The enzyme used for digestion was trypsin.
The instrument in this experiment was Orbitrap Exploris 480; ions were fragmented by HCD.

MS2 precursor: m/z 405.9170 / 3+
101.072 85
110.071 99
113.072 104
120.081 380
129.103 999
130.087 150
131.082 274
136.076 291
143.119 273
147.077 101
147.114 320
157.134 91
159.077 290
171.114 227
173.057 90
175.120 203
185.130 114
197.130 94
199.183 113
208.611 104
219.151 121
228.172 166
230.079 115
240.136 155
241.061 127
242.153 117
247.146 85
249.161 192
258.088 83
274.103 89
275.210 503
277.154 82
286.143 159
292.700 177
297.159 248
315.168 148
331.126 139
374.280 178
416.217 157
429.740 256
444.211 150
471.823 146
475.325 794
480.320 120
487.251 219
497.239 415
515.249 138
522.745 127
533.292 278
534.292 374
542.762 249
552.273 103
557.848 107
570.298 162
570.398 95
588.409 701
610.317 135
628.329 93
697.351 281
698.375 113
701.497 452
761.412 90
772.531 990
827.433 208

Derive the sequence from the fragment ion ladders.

Neutral mass 1214.729 Da (precursor m/z 405.9170, 3+).

y ions: C-terminus first, starting mass water plus a proton (19.018):
y1 147.114: +128.096 = K
y2 275.210: +128.096 = K
y3 374.280: +99.070 = V
y4 475.325: +101.045 = T
y5 588.409: +113.084 = L/I
y6 701.497: +113.088 = L/I
y7 772.531: +71.034 = A
From: last y ion; to: whole peptide (MH+); difference: 443.21 = a stretch of undetermined residues

In the b series, reading runs from the N-terminus and begins at a proton (1.007):
b2 159.077: +158.070 = perhaps A + S, or G + T (order unknown)
b3 274.103: +115.026 = D
b4 331.126: +57.023 = G
b5 444.211: +113.085 = L/I
b6 515.249: +71.038 = A
b7 628.329: +113.080 = L/I

The steps fix [158.070]DGLALLTVKK, where a mass stands for residues that they leave open. Mass does not tell L from I, so L stands for either.

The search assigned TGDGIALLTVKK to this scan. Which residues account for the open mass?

TG accounts for the 158.070 gap (calc. 158.069).
The peptide's calculated mass is 1214.723 Da.

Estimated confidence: 99%
Peak labels: y1-H2O at 129.103, y7 at 772.531, y4 at 475.325, y5 at 588.409, y2 at 275.210, y6 at 701.497, b6-H2O at 497.239, y1 at 147.114, b2 at 159.077, a2 at 131.082, GI-CO internal at 143.119, GI internal at 171.114, a6 at 487.251, y3 at 374.280, VK internal at 228.172, DGI internal at 286.143, a5 at 416.217, b5 at 444.211, y1-NH3 at 130.087, y9++ at 471.823, b4 at 331.126, b6 at 515.249, b7-H2O at 610.317, GIA internal at 242.153, GDG internal at 230.079, IA internal at 185.130, y11++ at 557.848, y5-H2O at 570.398, b7 at 628.329, IA-CO internal at 157.134, GD internal at 173.057, b3 at 274.103